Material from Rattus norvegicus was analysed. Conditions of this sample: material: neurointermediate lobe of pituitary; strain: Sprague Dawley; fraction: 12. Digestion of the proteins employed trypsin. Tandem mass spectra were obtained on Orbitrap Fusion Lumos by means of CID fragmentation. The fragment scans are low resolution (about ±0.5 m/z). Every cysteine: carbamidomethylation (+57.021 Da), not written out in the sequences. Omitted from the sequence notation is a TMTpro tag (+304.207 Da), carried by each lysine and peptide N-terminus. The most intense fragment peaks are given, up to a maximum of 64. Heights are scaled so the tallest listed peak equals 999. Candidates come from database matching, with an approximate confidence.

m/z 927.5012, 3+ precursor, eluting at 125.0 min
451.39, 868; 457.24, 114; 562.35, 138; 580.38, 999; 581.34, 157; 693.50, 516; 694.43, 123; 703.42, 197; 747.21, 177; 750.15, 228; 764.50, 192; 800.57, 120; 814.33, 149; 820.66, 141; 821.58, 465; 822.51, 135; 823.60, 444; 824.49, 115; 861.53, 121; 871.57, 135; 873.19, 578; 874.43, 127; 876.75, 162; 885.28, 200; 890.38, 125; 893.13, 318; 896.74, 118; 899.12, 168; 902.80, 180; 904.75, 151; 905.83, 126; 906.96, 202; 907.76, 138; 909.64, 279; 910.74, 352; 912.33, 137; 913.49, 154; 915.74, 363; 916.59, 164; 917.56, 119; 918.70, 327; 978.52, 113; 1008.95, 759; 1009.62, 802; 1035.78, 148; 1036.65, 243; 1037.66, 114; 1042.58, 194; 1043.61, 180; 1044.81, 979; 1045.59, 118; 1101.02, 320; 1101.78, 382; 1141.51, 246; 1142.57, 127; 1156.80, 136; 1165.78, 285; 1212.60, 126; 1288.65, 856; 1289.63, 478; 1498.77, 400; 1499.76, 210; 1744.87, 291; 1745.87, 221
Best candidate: LGVEN[Deamidated]CYFPIFVSQGALEK (good, 95%)
Formula: C116[13C]14H200N24[15N]4O36S; Mass error: +2.4 ppm; Matched intensity: 67%; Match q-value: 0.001; Residues the ladder does not order: L1-E4, N5-C6, P9-I10, S13-Q14
What each peak is:
451.39,y(1)
580.38,y(2)
693.50,y(3)
764.50,y(4)
821.58,y(5)
1036.65,y(7)
747.21,y(11)++
820.66,y(12)++
703.42,b(4)
978.52,b(6)
1141.51,b(7)
1288.65,b(8)
1498.77,b(10)
750.15,b(10)++
823.60,b(11)++
1744.87,b(12)
873.19,b(12)++
1008.95,b(15)++
1044.81,b(16)++
1101.02,b(17)++
1165.78,b(18)++
562.35,y(2)-H2O
893.13,y(13)-H2O++
457.24,b(2)-H2O
800.57,b(5)-H2O
1035.78,b(16)-H2O++
1156.80,b(18)-H2O++
581.34,y(2) iso1
694.43,y(3) iso1
822.51,y(5) iso1
1037.66,y(7) iso1
1142.57,b(7) iso1
1289.63,b(8) iso1
1499.76,b(10) iso1
1745.87,b(12) iso1